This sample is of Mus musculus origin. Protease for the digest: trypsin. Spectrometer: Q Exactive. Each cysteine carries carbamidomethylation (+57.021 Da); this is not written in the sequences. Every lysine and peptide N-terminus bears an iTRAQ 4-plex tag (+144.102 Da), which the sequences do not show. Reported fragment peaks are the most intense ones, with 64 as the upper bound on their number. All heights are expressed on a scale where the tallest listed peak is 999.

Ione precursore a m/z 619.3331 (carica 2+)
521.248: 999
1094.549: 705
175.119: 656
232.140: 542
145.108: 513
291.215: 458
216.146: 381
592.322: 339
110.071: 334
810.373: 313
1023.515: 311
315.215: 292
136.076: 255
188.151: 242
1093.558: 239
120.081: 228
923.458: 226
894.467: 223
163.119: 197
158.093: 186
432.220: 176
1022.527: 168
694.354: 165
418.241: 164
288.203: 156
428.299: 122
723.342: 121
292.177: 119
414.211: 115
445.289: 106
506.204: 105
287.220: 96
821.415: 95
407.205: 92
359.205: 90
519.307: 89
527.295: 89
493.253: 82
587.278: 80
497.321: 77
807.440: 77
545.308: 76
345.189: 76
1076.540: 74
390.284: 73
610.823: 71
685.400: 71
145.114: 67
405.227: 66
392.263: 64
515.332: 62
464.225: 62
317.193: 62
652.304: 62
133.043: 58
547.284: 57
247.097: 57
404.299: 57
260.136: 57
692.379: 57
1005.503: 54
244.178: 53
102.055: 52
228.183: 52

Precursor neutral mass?
It comes to 1236.652 Da, via (m/z − 1.00728) × 2.

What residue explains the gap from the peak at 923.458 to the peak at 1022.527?
With a residue mass of 99.068, valine (V) matches the gap of 99.069.

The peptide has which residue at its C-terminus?
R, arginine.

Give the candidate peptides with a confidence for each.
AVVTAATMSSR
Estimated probability: 0.90

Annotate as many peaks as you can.
y1 = 175.119, y6 = 652.304, y7 = 723.342, y9 = 923.458, y10 = 1022.527, b1 = 216.146, b2 = 315.215, b4 = 515.332, y1-NH3 = 158.093, y10-NH3 = 1005.503, b4-H2O = 497.321, a1 = 188.151, a2 = 287.220, p-NH3 2+ = 610.823, cleaved tag = 145.108